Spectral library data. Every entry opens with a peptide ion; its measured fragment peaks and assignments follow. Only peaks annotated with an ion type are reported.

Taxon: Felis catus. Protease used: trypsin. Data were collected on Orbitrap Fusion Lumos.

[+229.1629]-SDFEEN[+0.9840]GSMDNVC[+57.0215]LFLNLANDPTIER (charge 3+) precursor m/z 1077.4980
104.052	64	Imm-M
120.080	63	Imm-F
133.042	51	Imm-C(cam)
158.092	17	y1-NH3
175.118	93	y1
181.096	21	int PT-H2O
199.107	24	int PT
228.133	54	int LN
230.076	46	int DN
230.169	19	whole tag
233.164	53	int LF-CO
246.126	76	int C[+57.0215]L-CO
247.074	19	int MD
261.158	40	int LF
274.121	48	int C[+57.0215]L
304.160	49	y2
334.106	29	int SMD
341.216	19	int LNL
361.115	25	int MDN
375.201	37	int FLN
400.218	29	y3-NH3
417.243	21	y3
421.188	51	int C[+57.0215]LF
432.228	125	b2
579.295	87	b3
597.333	49	y5-H2O
598.321	63	y5-NH3
615.344	999	y5
680.345	32	a4
708.337	244	b4
713.345	23	y6-NH3
730.369	61	y6
809.383	46	a5
837.379	298	b5
844.413	115	y7
915.449	266	y8
952.405	181	b6
991.416	33	b7-H2O
1009.427	117	b7
1028.533	101	y9
1068.463	24	a8
1096.458	134	b8
1125.552	45	y10-NH3
1142.575	200	y10
1227.500	61	b9
1238.640	25	y11-NH3
1255.655	97	y11
1342.524	140	b10
1402.728	96	y12
1456.565	107	b11
1555.644	58	b12
1675.828	45	y14
ID confidence: 0.99

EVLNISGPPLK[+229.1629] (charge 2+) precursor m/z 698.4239
102.055	18	a1
155.081	26	int GP
200.139	89	int LN-CO
201.122	249	a2
211.107	64	b2-H2O
213.159	33	int VL
228.133	348	int LN
229.117	225	b2
230.169	190	whole tag
242.112	46	int SGP
324.191	92	b3-H2O
327.202	38	int VLN
341.217	39	int LNI
342.201	68	b3
355.197	32	int ISGP
370.747	25	y5++
376.275	280	y1
438.232	27	b4-H2O
439.217	24	b4-NH3
456.244	150	b4
489.359	57	y2
551.315	39	b5-H2O
569.328	84	b5
586.411	302	y3
683.463	859	y4
740.484	552	y5
809.510	40	y6-H2O
827.516	999	y6
940.600	148	y7
1054.641	102	y8
ID confidence: 0.99

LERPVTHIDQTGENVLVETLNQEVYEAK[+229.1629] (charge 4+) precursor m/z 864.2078
110.071	59	Imm-H
136.075	107	Imm-Y
185.164	38	int VL-CO
213.159	33	int VL
228.133	38	int LN
229.118	49	int ID
230.170	163	whole tag
243.108	96	int NQ
258.108	32	int QE
293.113	38	int YE
342.202	46	int LVE
372.150	74	int NQE
376.275	349	y1
399.234	60	b3
400.182	29	int GENV
402.162	32	int DQTG
417.235	69	b7++
447.312	533	y2
531.290	114	b9++
539.286	29	y7-H2O++
558.344	55	y3-H2O
576.354	399	y3
595.318	80	b10++
636.838	42	b11-H2O++
645.841	90	b11++
674.352	93	b12++
696.404	57	b6
730.364	28	b13-NH3++
738.875	194	b13++
739.416	727	y4
786.885	32	b14-H2O++
787.389	88	b14-NH3++
795.896	712	b14++
833.459	123	b7
836.419	33	b15-H2O++
836.919	90	b15-NH3++
838.485	299	y5
845.429	757	b15++
845.930	999	b15++ isotope
892.965	35	b16-H2O++
893.463	69	b16-NH3++
901.970	296	b16++
902.471	438	b16++ isotope
918.546	37	a8
942.997	45	b17-NH3++
946.544	112	b8
951.507	127	b17++
952.005	199	b17++ isotope
967.527	164	y6
1016.027	53	b18++
1057.545	73	b19-H2O++
1058.045	153	b19-NH3++
1061.571	120	b9
1095.582	49	y7
1114.583	41	b20-NH3++
1189.625	48	b10
1209.628	72	y8
ID confidence: 0.99

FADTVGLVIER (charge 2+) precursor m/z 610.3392
102.054	37	Imm-E
120.080	720	Imm-F
171.112	31	int GL
173.127	49	int TV-CO
175.118	246	y1
187.070	38	int AD
191.117	334	a2
201.122	41	int TV
217.081	86	int DT
219.112	252	b2
243.132	37	int IE
270.107	63	int ADT-H2O
270.180	88	int VGL
287.134	41	y2-NH3
288.118	63	int ADT
304.159	39	y2
334.138	137	b3
400.217	63	y3-NH3
417.175	109	b4-H2O
417.244	103	y3
435.186	88	b4
499.285	37	y4-NH3
516.312	141	y4
629.397	117	y5
686.417	999	y6
785.484	377	y7
886.531	295	y8
983.550	74	y9-H2O
1001.559	495	y9
1072.592	181	y10
ID confidence: 0.99